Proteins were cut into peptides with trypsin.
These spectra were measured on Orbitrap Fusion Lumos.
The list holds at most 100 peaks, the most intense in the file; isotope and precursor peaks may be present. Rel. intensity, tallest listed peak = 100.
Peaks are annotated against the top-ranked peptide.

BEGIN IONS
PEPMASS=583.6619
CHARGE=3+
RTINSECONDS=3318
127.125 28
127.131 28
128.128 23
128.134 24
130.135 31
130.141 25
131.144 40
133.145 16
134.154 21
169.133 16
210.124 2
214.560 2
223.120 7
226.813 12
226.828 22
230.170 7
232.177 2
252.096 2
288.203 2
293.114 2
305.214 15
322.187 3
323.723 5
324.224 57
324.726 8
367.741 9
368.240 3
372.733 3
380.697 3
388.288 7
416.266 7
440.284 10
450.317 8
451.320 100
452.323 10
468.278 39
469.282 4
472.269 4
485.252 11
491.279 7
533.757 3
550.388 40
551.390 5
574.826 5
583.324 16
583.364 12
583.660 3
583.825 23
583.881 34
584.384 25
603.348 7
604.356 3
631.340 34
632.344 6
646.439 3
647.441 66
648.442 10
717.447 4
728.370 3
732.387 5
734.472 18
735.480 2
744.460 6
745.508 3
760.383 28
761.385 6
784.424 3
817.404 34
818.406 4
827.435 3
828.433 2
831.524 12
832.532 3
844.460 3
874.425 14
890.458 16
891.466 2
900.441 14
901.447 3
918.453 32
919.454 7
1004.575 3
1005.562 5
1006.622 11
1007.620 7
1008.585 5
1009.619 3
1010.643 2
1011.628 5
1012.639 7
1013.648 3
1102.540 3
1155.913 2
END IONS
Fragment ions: 451.320 (y1 +K(tmtpro)), 550.388 (y2 +V), 647.441 (y3 +P), 324.224 (y3(2+)), 734.472 (y4 +S), 367.741 (y4(2+)), 831.524 (y5 +P), 416.266 (y5(2+)), 468.278 (b1 +(tmtpro)-Y), 631.340 (b2 +Y), 760.383 (b3 +Q(deam)), 817.404 (b4 +G), 918.453 (b5 +T), 1102.540 (b7 +PS), 717.447 (y4-NH3), 900.441 (b5-H2O), 440.284 (a1), 603.348 (a2), 732.387 (a3), 890.458 (a5), 583.660 (prec(3+)), 293.114 (internal YQ(deam)), 305.214 (tag ion), 127.125 (reporter ion), 127.131 (reporter ion), 128.128 (reporter ion), 128.134 (reporter ion), 130.135 (reporter ion), 130.141 (reporter ion), 131.144 (reporter ion), 133.145 (reporter ion), 134.154 (reporter ion), 324.726 (y3(2+) isotope), 368.240 (y4(2+) isotope), 452.323 (y1 isotope), 469.282 (b1 isotope), 551.390 (y2 isotope), 604.356 (a2 isotope), 632.344 (b2 isotope), 648.442 (y3 isotope), 735.480 (y4 isotope), 761.385 (b3 isotope), 818.406 (b4 isotope), 832.532 (y5 isotope), 891.466 (a5 isotope), 901.447 (b5-H2O isotope), 919.454 (b5 isotope)
Assignment: (tmtpro)-YYQ(deam)GTPSPVK(tmtpro)
Posterior probability: 99%
Mods: a TMTpro tag on the N-terminus, deamidation on Q3 and a TMTpro tag on K10; Elemental formula: C69[13C]14H127N13[15N]4O23; Calculated mass: 1747.9642 Da; Bonds covered: 9 of 9; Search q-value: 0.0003; Precursor neutral mass: 1747.964 Da; Order taken from the database: none